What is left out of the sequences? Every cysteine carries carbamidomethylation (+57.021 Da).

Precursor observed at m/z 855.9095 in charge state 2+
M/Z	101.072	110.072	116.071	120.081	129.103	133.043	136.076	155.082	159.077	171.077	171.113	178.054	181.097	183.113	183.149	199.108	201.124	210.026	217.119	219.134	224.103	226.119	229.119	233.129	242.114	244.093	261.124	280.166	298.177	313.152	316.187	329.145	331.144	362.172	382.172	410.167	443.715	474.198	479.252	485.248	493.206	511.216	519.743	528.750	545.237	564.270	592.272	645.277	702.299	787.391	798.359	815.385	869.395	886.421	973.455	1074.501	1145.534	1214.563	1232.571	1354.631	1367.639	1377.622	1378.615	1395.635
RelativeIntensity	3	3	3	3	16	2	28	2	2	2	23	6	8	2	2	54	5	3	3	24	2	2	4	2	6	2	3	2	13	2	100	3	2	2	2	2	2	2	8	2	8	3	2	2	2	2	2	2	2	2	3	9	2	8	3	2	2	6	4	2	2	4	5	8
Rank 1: KNNQCGIASTASYPTV, confident, 99%
PTMs: only the fixed ones
Molecular formula: C71H115N21O26S
Share of listed intensity explained: 80%
Bonds covered: 12 of 15
Peaks accounted for:
101.072 → Q immonium
133.043 → C(cam) immonium
136.076 → Y immonium
159.077 → int(AS)
171.113 → int(GI)
181.097 → int(PT-H2O)
199.108 → int(PT)
201.124 → y2-H2O
219.134 → y2
226.119 → b2-NH3
233.129 → int(YP-CO)
261.124 → int(YP)
298.177 → y3-H2O
316.187 → y3
331.144 → int(CGI)
362.172 → int(YPT)
443.715 → b8 2+
479.252 → y4
485.248 → b4
528.750 → b10-H2O 2+
564.270 → b11-H2O 2+
645.277 → b5
702.299 → b6
787.391 → a7
798.359 → b7-NH3
815.385 → b7
869.395 → b8-NH3
886.421 → b8
973.455 → b9
1074.501 → b10
1145.534 → b11
1214.563 → b12-H2O
1232.571 → b12
1354.631 → y13
1367.639 → a13
1377.622 → b13-H2O
1378.615 → b13-NH3
1395.635 → b13

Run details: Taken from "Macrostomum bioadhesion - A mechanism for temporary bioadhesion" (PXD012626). The sample material stems from Macrostomum lignano. The sample: strain: DV1; material: tail tissue; extract: deglycosylated. Protease for the digest: Lys-N. Spectra were acquired by HCD fragmentation; the instrument was Q Exactive.